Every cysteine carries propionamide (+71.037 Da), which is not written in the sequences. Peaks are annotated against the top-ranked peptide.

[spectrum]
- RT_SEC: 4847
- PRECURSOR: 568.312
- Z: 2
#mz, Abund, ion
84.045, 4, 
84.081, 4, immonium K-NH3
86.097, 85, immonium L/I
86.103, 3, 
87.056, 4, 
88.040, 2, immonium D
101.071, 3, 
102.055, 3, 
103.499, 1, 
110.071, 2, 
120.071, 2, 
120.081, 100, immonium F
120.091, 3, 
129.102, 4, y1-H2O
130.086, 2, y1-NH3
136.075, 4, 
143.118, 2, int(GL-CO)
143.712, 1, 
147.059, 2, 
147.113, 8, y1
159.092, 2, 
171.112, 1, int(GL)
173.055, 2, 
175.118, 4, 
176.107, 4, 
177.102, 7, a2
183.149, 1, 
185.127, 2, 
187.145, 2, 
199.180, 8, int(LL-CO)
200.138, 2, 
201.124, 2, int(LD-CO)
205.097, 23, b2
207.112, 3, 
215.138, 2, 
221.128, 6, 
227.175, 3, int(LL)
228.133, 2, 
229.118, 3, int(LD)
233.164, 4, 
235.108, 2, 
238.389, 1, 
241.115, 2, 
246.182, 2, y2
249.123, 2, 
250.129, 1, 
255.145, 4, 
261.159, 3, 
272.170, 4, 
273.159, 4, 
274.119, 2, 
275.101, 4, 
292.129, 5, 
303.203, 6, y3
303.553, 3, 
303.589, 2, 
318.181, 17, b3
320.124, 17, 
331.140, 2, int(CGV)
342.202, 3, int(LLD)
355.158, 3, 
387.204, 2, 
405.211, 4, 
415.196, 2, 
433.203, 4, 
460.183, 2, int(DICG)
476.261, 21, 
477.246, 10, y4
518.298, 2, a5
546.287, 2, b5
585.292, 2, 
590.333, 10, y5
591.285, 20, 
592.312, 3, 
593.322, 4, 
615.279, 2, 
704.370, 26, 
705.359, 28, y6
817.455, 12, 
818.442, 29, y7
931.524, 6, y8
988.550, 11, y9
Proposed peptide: FGLLDICGVK
Confidence: confident
Matched intensity: 63% | Bonds covered: 9 of 9 | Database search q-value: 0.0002 | Source protein: Prostaglandin reductase 1 (PTGR1, Q3SZJ4) | Precursor neutral mass: 1134.609 Da | Stretches of unproven order: none

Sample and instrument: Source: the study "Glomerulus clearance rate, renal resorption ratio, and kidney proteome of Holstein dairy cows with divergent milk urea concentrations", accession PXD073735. Species sampled: Bos taurus. Sample conditions: strain: German Holstein; material: kidney cortex and medulla; medium: total mixed ration, 15% crude protein. The proteins had been digested by trypsin. Mass spectrometer: Q Exactive HF.